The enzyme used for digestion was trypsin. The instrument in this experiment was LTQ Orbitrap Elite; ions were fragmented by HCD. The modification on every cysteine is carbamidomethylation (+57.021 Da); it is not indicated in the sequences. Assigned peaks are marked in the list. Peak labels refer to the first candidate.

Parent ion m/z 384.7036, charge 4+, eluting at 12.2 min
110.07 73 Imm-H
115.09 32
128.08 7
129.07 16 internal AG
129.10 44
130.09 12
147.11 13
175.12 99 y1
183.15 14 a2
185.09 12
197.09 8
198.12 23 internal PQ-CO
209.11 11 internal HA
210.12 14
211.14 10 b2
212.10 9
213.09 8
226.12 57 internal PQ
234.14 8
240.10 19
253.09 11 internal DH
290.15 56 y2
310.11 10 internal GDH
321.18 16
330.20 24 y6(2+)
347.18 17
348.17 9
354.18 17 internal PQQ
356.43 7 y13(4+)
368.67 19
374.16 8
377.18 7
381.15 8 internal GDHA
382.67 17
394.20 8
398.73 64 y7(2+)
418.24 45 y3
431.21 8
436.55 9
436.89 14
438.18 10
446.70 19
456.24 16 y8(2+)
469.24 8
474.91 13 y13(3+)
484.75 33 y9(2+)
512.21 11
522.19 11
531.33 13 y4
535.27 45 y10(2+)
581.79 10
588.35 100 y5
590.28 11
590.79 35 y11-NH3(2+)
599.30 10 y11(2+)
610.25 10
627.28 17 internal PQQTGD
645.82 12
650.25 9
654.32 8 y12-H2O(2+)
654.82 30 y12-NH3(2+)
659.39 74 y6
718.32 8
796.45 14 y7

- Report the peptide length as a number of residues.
  Residues: 14.

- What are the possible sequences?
  LPQQTGDHAGIKDR, 0.99